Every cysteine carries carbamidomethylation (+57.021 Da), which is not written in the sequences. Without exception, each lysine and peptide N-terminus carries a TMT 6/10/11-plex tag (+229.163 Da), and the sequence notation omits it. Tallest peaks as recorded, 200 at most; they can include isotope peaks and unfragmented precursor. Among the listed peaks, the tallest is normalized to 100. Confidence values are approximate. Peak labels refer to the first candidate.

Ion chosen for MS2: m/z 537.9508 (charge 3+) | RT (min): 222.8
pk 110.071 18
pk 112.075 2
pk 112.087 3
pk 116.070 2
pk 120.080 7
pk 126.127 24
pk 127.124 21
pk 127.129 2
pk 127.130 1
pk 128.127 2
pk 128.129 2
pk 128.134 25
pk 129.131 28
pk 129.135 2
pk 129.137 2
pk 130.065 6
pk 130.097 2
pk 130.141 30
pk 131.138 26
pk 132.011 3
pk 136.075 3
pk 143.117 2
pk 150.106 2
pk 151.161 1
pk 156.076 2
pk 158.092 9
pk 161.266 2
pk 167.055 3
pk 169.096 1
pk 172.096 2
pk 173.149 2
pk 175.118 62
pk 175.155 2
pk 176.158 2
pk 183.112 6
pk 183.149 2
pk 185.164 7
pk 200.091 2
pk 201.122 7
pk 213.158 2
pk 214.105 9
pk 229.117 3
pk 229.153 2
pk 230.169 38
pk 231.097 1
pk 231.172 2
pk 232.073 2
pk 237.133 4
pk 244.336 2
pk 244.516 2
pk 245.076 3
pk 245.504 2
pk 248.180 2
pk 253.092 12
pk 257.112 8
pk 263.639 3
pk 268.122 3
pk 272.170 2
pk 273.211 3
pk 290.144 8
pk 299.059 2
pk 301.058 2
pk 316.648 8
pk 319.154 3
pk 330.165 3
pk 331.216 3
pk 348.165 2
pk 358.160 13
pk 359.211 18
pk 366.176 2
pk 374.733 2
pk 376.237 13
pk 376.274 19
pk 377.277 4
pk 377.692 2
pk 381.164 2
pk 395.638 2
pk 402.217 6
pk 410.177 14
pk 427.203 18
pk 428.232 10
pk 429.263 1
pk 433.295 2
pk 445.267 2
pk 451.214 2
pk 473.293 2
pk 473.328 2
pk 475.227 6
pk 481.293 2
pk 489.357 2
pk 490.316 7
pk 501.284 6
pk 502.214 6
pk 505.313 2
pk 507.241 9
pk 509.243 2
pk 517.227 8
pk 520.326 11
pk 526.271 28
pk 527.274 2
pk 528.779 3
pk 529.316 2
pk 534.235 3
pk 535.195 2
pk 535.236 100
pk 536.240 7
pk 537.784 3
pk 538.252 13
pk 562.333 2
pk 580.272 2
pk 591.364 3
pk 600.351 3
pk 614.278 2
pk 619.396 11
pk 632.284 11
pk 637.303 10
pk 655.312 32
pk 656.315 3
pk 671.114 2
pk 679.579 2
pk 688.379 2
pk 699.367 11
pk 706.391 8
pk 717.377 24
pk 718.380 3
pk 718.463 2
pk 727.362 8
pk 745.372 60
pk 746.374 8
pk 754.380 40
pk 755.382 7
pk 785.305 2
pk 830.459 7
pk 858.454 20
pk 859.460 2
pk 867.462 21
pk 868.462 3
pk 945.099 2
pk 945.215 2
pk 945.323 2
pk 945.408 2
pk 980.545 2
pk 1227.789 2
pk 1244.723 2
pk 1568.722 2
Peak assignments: 175.118 [y1], 290.144 [y2], 427.203 [y3], 214.105 [y3²⁺], 526.271 [y4], 263.639 [y4²⁺], 655.312 [y5], 754.380 [y6], 377.692 [y6²⁺], 867.462 [y7], 980.545 [y8], 359.211 [b1], 632.284 [b3], 745.372 [b4], 858.454 [b5], 158.092 [y1-NH3], 410.177 [y3-NH3], 509.243 [y4-NH3], 637.303 [y5-H2O], 319.154 [y5-H2O²⁺], 614.278 [b3-H2O], 727.362 [b4-H2O], 331.216 [a1], 717.377 [a4], 830.459 [a5], 185.164 [int(LV-CO)], 201.122 [int(VE-CO)], 213.158 [int(LV)], 229.117 [int(VE)], 237.133 [int(VH)], 253.092 [int(HD)], 348.165 [int(EVH-H2O)], 366.176 [int(EVH)], 110.071 [imm H], 112.087 [imm R-NH3], 230.169 [whole tag], 126.127 [reporter ion], 127.124 [reporter ion], 127.129 [reporter ion], 127.130 [reporter ion], 128.127 [reporter ion], 128.129 [reporter ion], 128.134 [reporter ion], 129.131 [reporter ion], 129.135 [reporter ion], 129.137 [reporter ion], 130.141 [reporter ion], 131.138 [reporter ion], 231.172 [whole tag isotope], 527.274 [y4 isotope], 656.315 [y5 isotope], 718.380 [a4 isotope], 746.374 [b4 isotope], 755.382 [y6 isotope], 859.460 [b5 isotope], 868.462 [y7 isotope]
Plausible peptides:
* ECP[Oxidation]LLVEVHDR | 60%
* none of these | 40%
Measured neutral mass: 1610.831 Da

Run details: Organism of origin: Chlamydomonas reinhardtii. Sample conditions: method: TMT 6-plex, Q Exactive Plus. Enzyme used for proteolysis: trypsin. Which fragmentation method? HCD.